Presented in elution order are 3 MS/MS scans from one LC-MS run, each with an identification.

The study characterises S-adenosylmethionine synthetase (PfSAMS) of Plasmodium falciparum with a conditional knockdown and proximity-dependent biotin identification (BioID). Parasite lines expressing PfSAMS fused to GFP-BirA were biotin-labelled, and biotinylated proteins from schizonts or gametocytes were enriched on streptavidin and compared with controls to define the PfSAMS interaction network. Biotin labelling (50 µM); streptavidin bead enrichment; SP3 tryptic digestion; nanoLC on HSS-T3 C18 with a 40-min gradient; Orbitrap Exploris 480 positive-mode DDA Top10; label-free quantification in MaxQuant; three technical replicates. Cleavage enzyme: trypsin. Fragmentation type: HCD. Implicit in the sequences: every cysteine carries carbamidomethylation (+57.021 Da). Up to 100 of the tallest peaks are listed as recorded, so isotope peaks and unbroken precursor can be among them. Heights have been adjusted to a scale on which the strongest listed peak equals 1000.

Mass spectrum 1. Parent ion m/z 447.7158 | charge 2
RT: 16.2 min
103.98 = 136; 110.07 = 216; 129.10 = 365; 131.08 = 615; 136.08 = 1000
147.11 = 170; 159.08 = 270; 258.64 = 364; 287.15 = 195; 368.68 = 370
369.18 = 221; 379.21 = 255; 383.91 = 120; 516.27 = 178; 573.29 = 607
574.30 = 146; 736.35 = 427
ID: SAYGHFGR, probability 98%
Share of listed intensity explained: 83% | Observed mass: 893.417 Da
Annotated peaks:
| m/z | ion |
|---|---|
| 110.07 | immonium H |
| 131.08 | a2 |
| 136.08 | immonium Y |
| 159.08 | b2 |
| 258.64 | y4++ |
| 287.15 | y5++ |
| 368.68 | y6++ |
| 369.18 | y6++ iso1 |
| 379.21 | y3 |
| 516.27 | y4 |
| 573.29 | y5 |
| 736.35 | y6 |

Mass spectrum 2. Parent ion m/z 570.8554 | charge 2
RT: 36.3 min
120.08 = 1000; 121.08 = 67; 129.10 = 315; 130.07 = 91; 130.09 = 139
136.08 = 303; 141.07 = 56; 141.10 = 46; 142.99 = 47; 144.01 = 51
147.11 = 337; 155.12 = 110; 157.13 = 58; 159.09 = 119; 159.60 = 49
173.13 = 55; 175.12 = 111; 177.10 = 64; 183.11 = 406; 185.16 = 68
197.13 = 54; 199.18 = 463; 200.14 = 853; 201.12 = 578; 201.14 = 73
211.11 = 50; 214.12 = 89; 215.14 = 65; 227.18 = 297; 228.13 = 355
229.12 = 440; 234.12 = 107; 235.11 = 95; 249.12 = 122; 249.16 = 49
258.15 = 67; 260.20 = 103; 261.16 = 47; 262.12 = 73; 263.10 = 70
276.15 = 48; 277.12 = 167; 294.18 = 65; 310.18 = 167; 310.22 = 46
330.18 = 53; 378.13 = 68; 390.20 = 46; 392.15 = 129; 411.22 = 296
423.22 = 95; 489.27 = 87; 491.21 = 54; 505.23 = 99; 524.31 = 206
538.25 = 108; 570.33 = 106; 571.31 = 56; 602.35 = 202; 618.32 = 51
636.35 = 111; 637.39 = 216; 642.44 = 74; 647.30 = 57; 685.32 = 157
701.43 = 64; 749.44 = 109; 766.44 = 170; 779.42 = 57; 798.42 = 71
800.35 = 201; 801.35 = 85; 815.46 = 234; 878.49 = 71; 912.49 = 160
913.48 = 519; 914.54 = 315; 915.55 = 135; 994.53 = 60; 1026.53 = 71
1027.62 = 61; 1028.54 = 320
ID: ILVNVLNDLK, probability 99%
Share of listed intensity explained: 21% | Observed mass: 1139.696 Da
Annotated peaks:
| m/z | ion |
|---|---|
| 129.10 | y1-H2O |
| 130.09 | y1-NH3 |
| 147.11 | y1 |
| 199.18 | a2 |
| 227.18 | b2 |
| 260.20 | y2 |
| 489.27 | y4 |
| 602.35 | y5 |
| 701.43 | y6 |
| 815.46 | y7 |
| 914.54 | y8 |
| 915.55 | y8 iso1 |
| 1027.62 | y9 |

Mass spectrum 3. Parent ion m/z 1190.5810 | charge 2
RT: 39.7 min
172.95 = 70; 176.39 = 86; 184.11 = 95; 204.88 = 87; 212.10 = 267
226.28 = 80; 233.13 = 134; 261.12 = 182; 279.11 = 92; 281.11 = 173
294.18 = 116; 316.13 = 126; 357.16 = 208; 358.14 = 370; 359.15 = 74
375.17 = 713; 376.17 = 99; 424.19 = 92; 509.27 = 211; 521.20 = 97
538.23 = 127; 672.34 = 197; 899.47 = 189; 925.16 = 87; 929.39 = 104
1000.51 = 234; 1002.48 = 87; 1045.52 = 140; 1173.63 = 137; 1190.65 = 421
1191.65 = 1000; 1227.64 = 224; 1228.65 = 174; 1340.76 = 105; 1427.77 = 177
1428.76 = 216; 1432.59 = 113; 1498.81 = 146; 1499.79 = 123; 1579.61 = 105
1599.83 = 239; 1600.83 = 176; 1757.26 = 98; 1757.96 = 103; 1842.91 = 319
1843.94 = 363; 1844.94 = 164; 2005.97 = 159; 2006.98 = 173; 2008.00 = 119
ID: NPYYGGETASLNLTNLYNTFK, probability 99%
Share of listed intensity explained: 53% | Observed mass: 2379.147 Da
Annotated peaks:
| m/z | ion |
|---|---|
| 184.11 | a2 |
| 212.10 | b2 |
| 233.13 | int(PY-CO) |
| 261.12 | int(PY) |
| 294.18 | y2 |
| 357.16 | b3-H2O |
| 358.14 | b3-NH3 |
| 375.17 | b3 |
| 424.19 | int(PYY) |
| 509.27 | y4 |
| 521.20 | b4-NH3 |
| 538.23 | b4 |
| 672.34 | y5 |
| 899.47 | y7 |
| 1000.51 | y8 |
| 1227.64 | y10 |
| 1228.65 | y10 iso1 |
| 1427.77 | y12 |
| 1498.81 | y13 |
| 1599.83 | y14 |
| 1600.83 | y14 iso1 |
| 1842.91 | y17 |
| 2005.97 | y18 |
| 2006.98 | y18 iso1 |